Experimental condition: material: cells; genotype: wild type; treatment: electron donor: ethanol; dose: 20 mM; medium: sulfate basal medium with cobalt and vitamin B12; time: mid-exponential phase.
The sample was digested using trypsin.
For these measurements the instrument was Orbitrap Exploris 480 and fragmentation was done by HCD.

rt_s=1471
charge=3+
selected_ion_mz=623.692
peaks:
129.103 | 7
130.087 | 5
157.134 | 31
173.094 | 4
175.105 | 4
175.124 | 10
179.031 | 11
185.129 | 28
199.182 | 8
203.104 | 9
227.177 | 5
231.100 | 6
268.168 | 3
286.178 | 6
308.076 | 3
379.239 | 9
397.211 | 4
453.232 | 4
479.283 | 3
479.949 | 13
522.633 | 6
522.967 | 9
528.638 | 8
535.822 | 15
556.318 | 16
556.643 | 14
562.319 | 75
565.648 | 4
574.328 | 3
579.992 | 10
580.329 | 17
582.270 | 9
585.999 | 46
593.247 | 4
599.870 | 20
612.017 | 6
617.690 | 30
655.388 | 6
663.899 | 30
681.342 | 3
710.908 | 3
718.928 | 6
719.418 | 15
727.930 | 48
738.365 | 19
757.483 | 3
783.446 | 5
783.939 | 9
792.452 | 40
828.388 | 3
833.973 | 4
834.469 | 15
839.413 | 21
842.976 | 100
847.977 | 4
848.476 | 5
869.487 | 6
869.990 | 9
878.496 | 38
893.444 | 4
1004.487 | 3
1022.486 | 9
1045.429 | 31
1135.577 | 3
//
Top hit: LATEQQKLAEALELRR
Confidence: secure, 99%
Molecular formula: C80H141N25O26 | Monoisotopic mass: 1868.0480 Da | Bond coverage: 10 of 15 | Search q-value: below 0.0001 | Precursor neutral mass: 1868.054 Da | Order not fixed by the main ion series: A9-E10, A11-R15
Fragment annotation: 157.134: a2, 173.094: AT internal, 185.129: b2, 203.104: TE-CO internal, 231.100: TE internal, 268.168: b3-H2O, 286.178: b3, 379.239: y6++, 397.211: b4-H2O, 479.283: y8++, 528.638: y13+++, 535.822: y9++, 556.318: y4-NH3, 562.319: y14+++, 585.999: y15+++, 599.870: y10++, 617.690: prec-H2O+++, 655.388: y11-NH3++, 663.899: y11++, 718.928: y12-H2O++, 719.418: y12-NH3++, 727.930: y12++, 783.446: y13-H2O++, 783.939: y13-NH3++, 792.452: y13++, 833.973: y14-H2O++, 834.469: y14-NH3++, 842.976: y14++, 847.977: b15++, 848.476: b15++ M+1, 869.487: y7-NH3, 869.990: y15-NH3++, 878.496: y15++